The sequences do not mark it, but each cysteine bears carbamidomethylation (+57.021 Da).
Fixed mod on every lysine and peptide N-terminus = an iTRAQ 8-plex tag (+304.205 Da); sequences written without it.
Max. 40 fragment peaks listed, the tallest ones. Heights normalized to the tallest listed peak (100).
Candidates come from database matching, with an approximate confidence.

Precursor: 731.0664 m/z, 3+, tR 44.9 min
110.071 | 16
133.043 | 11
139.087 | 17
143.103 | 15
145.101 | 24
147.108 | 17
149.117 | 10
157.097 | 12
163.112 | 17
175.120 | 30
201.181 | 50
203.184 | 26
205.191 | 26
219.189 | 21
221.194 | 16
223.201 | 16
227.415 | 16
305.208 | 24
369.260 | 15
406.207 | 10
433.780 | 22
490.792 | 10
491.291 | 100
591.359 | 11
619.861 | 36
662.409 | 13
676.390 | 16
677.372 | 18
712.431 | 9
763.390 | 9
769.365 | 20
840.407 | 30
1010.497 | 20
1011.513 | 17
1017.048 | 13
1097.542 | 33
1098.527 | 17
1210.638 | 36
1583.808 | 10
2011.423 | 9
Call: KEDISGIASCVFTR - 99%
Modifications: only the fixed ones
Theoretical neutral mass: 2190.1928 Da
Bonds covered: 9 of 13
Species: Capra hircus
Observed mass: 2190.177 Da
Ion assignments:
491.29  b3++
1210.64  y11
619.86  b6++
1097.54  y10
175.12  y1
840.41  y7
433.78  b2++
1010.50  y9
769.37  y6
369.26  b1++
133.04  immonium C(cam)
591.36  b5++
406.21  y3-NH3

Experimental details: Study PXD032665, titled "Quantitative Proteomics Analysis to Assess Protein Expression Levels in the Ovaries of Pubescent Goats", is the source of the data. The sample was taken from Capra hircus. The sample: strain: Anhui white goat; material: ovary; itraq mix: prepubertal and pubertal ovaries. Enzyme used for proteolysis: trypsin. Mass spectrometer used: Q Exactive HF.